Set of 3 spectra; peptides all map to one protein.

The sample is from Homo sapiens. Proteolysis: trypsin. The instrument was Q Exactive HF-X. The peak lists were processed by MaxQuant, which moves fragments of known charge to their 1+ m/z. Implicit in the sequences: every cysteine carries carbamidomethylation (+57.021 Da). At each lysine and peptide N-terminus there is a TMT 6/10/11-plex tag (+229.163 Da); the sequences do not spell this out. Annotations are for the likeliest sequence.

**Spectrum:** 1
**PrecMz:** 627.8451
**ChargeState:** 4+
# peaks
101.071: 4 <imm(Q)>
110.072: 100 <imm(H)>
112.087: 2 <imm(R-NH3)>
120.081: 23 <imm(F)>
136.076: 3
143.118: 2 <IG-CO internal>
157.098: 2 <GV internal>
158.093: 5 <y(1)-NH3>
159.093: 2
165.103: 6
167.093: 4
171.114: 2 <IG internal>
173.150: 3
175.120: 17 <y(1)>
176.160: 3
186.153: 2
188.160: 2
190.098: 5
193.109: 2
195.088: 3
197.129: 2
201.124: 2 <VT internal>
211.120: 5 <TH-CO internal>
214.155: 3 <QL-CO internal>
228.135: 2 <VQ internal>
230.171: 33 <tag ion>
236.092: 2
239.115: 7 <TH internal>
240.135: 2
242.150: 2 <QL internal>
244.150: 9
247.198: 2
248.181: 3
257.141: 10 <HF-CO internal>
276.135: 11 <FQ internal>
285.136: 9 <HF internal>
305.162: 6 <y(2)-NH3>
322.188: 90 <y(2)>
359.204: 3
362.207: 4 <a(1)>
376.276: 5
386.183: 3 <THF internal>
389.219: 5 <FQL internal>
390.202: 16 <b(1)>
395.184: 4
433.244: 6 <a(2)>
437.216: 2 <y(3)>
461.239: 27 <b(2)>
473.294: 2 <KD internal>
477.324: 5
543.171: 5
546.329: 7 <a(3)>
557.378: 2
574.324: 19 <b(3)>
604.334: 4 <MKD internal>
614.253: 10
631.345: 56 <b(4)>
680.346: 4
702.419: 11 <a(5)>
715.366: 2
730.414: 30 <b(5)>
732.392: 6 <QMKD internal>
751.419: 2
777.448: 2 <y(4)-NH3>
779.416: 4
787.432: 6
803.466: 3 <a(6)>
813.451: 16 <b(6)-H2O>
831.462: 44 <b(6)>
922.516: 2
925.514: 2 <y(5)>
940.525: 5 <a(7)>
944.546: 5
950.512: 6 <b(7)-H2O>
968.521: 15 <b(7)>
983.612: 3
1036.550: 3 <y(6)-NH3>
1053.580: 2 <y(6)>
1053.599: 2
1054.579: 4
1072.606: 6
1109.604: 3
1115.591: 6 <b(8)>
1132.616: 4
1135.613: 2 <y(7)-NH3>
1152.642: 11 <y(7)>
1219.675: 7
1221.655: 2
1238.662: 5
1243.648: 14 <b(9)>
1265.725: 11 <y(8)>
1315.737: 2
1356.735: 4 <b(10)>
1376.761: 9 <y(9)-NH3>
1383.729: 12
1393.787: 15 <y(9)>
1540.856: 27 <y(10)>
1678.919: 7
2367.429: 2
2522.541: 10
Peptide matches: {"CAIGVTHFQLVQMKDFR": "99%"}

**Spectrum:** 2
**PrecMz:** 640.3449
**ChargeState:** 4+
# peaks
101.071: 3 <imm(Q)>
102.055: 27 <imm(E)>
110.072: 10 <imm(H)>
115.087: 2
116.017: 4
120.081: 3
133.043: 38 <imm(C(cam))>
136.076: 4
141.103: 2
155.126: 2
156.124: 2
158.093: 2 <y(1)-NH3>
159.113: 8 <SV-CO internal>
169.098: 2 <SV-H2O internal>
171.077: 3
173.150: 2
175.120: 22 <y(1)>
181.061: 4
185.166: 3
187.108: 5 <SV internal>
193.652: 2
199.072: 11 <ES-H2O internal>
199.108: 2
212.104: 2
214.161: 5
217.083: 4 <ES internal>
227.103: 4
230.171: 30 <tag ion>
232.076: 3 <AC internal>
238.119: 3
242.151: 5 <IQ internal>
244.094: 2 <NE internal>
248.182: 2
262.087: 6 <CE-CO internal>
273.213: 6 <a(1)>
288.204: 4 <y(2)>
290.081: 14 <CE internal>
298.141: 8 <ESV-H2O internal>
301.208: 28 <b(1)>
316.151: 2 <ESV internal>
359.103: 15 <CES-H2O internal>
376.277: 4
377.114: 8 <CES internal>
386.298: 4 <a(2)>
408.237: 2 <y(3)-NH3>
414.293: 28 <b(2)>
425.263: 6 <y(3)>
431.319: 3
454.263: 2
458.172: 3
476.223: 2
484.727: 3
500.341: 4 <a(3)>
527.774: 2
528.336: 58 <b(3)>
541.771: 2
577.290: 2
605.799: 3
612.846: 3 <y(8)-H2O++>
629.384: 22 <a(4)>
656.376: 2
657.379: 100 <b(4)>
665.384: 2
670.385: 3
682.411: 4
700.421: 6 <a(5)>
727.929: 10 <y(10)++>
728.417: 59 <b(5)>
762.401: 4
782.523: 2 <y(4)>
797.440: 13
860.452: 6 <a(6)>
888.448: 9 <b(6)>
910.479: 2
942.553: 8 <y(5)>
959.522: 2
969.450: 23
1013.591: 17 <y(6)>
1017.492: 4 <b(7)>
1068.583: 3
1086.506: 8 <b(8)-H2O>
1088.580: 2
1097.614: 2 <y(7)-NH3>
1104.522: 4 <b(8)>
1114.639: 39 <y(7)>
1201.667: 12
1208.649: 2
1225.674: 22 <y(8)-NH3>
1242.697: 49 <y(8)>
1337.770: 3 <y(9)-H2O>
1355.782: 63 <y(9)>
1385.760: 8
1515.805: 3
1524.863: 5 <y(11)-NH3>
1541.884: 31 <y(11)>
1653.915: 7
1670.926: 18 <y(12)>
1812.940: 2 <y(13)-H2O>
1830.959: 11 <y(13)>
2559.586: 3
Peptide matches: {"ALNEACESVIQTACKHIR": "99%"}

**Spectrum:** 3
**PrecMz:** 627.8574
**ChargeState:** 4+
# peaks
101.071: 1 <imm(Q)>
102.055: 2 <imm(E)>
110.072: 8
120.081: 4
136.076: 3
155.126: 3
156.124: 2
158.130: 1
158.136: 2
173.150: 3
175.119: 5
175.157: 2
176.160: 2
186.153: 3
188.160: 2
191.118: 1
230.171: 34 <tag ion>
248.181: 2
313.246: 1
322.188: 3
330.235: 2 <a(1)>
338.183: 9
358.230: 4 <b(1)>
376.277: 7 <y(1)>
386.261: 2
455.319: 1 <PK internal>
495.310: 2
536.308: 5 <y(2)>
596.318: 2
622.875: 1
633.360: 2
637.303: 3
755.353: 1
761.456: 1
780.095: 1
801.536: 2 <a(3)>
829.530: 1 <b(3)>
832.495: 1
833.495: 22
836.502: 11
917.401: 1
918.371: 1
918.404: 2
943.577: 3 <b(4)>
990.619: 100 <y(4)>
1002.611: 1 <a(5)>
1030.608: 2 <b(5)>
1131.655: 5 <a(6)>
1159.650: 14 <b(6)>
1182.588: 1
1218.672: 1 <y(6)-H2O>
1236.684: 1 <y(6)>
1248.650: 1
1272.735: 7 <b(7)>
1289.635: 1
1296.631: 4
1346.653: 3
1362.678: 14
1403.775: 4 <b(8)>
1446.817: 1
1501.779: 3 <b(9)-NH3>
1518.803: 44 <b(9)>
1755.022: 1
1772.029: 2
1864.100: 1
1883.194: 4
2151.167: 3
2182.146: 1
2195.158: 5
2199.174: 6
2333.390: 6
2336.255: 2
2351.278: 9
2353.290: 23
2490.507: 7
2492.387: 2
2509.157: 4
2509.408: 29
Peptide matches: {"QNKNSELMDPKCK": "99%"}

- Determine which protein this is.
  Golgi apparatus protein 1 (GLG1, Q92896).

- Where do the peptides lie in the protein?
  ALNEACESVIQTACKHIR (502-519), CAIGVTHFQLVQMKDFR (734-750), QNKNSELMDPKCK (906-918).

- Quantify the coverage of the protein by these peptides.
  48 of 1179 residues covered (4%).